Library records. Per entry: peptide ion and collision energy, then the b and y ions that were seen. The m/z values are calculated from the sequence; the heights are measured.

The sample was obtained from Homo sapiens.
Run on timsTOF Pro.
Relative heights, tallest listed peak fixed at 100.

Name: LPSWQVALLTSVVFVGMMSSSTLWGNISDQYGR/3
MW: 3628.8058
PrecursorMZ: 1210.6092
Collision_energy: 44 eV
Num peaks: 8
612.31 100 b(5)
895.50 38 b(8)
1008.59 64 b(9)
1118.51 27 y(20)^2
1217.58 31 y(22)^2
1311.62 15 y(24)^2
1368.16 62 y(25)^2
1509.76 85 y(28)^2

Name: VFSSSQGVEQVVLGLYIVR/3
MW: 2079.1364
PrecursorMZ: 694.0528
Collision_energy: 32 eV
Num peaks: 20
274.19 24 y(2)
387.27 47 y(3)
417.27 42 y(7)^2
421.21 32 b(4)
466.80 56 y(8)^2
550.33 54 y(4)
663.42 39 y(5)
693.32 46 b(7)
720.44 100 y(6)
792.39 10 b(8)
830.48 27 y(15)^2
833.52 67 y(7)
921.43 28 b(9)
932.59 56 y(8)
1031.66 27 y(9)
1049.49 25 b(10)
1148.56 11 b(11)
1159.72 36 y(10)
1247.63 30 b(12)
1288.76 39 y(11)

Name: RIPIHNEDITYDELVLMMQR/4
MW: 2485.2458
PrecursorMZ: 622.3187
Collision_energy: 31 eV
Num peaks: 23
366.22 40 b(6)^2
434.22 47 y(3)
480.33 69 b(4)
488.25 55 b(8)^2
510.27 58 y(8)^2
544.80 19 b(9)^2
565.26 100 y(4)
567.79 30 y(9)^2
595.32 33 b(10)^2
617.39 38 b(5)
678.34 91 y(5)
731.43 45 b(6)
734.36 61 b(12)^2
777.41 39 y(6)
798.89 56 b(13)^2
855.43 17 b(14)^2
860.47 23 b(7)
890.50 15 y(7)
975.50 15 b(8)
1019.54 19 y(8)
1060.51 17 y(17)^2
1189.63 15 b(10)
1352.70 13 b(11)

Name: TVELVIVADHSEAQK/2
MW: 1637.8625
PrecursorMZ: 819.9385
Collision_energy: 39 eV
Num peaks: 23
330.17 65 b(3)
346.21 55 y(3)
443.25 100 b(4)
475.25 10 y(4)
542.32 65 b(5)
562.28 56 y(5)
655.40 35 b(6)
699.34 32 y(6)
754.47 20 b(7)
814.37 34 y(7)
825.51 28 b(8)
885.41 37 y(8)
940.53 20 b(9)
984.47 52 y(9)
1077.59 92 b(10)
1097.56 55 y(10)
1164.63 43 b(11)
1196.63 54 y(11)
1293.67 25 b(12)
1309.71 61 y(12)
1364.71 20 b(13)
1438.75 38 y(13)
1492.76 20 b(14)

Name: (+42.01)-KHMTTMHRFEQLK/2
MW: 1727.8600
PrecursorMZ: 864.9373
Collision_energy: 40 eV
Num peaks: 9
260.20 100 y(2)
388.26 58 y(3)
517.30 74 y(4)
664.37 77 y(5)
1065.51 91 b(8)
1212.58 64 b(9)
1341.62 59 b(10)
1469.68 33 b(11)
1582.76 15 b(12)

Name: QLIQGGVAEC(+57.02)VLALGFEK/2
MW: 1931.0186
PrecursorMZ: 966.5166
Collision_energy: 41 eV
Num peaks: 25
242.15 66 b(2)
355.23 46 b(3)
423.22 30 y(3)
480.25 100 y(4)
483.29 18 b(4)
540.31 18 b(5)
593.33 38 y(5)
664.37 38 y(6)
696.40 22 b(7)
767.44 37 b(8)
777.45 27 y(7)
876.52 56 y(8)
896.48 8 b(9)
1036.55 38 y(9)
1155.58 43 b(11)
1165.59 17 y(10)
1236.63 38 y(11)
1268.67 30 b(12)
1335.70 9 y(12)
1392.72 10 y(13)
1449.74 31 y(14)
1452.79 37 b(14)
1509.81 17 b(15)
1577.80 9 y(15)
1690.88 16 y(16)

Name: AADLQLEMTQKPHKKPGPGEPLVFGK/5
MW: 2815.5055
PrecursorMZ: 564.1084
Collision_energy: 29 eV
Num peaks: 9
351.20 30 y(3)
450.27 11 y(4)
472.27 100 y(9)^2
549.30 82 y(11)^2
615.31 38 b(11)^2
660.41 34 y(6)
741.38 10 b(7)
860.46 10 b(15)^2
1229.62 18 b(11)

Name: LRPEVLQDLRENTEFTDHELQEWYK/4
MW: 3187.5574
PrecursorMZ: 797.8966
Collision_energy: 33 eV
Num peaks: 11
310.18 49 y(2)
566.77 65 y(8)^2
595.36 47 b(5)
624.29 48 y(9)^2
708.44 42 b(6)
847.45 67 b(14)^2
920.98 53 b(15)^2
951.53 55 b(8)
995.48 51 y(7)
1029.02 100 b(17)^2
1348.62 29 y(10)

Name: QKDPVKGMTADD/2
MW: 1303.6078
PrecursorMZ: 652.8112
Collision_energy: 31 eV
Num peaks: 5
372.19 51 b(3)
737.31 92 y(7)
836.38 45 y(8)
933.43 100 y(9)
1048.46 78 y(10)

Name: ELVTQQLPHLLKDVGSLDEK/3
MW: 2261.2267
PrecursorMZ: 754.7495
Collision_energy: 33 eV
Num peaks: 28
243.13 98 b(2)
276.16 35 y(2)
342.20 13 b(3)
391.18 58 y(3)
443.25 75 b(4)
495.76 60 y(9)^2
552.30 41 y(10)^2
571.31 29 b(5)
608.84 35 y(11)^2
648.32 67 y(6)
677.37 9 y(12)^2
699.37 77 b(6)
725.90 81 y(13)^2
747.39 23 y(7)
782.44 56 y(14)^2
812.45 40 b(7)
846.47 10 y(15)^2
862.42 32 y(8)
879.99 47 b(16)^2
910.50 75 y(16)^2
961.02 83 y(17)^2
990.51 38 y(9)
994.05 9 b(18)^2
1010.56 100 y(18)^2
1046.56 68 b(9)
1159.65 23 b(10)
1216.68 9 y(11)
1450.79 57 y(13)

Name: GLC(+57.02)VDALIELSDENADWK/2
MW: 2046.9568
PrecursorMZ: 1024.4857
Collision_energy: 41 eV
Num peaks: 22
331.14 37 b(3)
430.21 39 b(4)
448.22 8 y(3)
519.26 30 y(4)
545.24 72 b(5)
616.28 46 b(6)
633.30 7 y(5)
729.36 51 b(7)
842.44 46 b(8)
877.37 17 y(7)
964.40 33 y(8)
971.49 78 b(9)
1077.48 100 y(9)
1084.57 33 b(10)
1171.60 18 b(11)
1206.53 45 y(10)
1319.61 33 y(11)
1415.67 14 b(13)
1432.70 15 y(12)
1503.73 8 y(13)
1600.75 8 b(15)
1618.76 15 y(14)